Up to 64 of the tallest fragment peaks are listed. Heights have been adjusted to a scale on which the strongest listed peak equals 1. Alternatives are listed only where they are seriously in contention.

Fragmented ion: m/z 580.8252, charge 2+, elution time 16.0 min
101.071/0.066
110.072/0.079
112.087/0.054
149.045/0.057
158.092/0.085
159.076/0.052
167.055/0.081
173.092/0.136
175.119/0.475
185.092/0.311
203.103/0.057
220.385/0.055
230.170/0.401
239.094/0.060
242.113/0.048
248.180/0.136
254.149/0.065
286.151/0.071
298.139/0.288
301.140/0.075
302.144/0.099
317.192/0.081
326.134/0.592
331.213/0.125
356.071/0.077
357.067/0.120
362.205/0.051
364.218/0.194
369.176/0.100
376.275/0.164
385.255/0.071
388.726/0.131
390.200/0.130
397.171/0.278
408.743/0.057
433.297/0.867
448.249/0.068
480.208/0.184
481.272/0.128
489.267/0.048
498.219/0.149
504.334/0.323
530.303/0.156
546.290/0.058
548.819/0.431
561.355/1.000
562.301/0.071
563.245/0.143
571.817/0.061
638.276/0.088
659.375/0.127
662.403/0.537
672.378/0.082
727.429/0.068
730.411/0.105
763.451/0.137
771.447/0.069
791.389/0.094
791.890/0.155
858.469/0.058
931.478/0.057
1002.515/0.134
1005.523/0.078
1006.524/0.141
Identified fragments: y(1) at 175.119, y(6) at 672.378, y(7) at 771.447, b(1) at 390.200, b(2) at 489.267, b(3) at 546.290, b(4) at 659.375, b(5) at 730.411, b(6) at 858.469, y(1)-NH3 at 158.092, y(2)-NH3 at 286.151, a(1) at 362.205, prec-H2O(2+) at 571.817, immonium Q at 101.071, immonium R-NH3 at 112.087, cleaved tag at 230.170
Peptide matches: {"(tmt)-C(cam)VGLAQQR": "90%"}
Formula: C45[13C]4H86N15[15N]O14S; Theoretical neutral mass: 1159.6335 Da; Explained intensity: 18%; Bonds covered: 7 of 7; Neutral mass: 1159.636 Da; Order not fixed by the main ion series: none

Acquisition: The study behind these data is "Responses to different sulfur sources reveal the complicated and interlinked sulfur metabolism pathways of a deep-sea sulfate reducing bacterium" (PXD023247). The analysed material came from Oceanidesulfovibrio marinus. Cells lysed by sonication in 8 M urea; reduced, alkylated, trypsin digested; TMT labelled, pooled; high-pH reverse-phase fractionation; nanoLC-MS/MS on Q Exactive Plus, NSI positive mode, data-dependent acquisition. Recorded for this sample: run type: fraction series; strain: CS1; material: cells. Digest: trypsin. Acquired on Q Exactive Plus with HCD.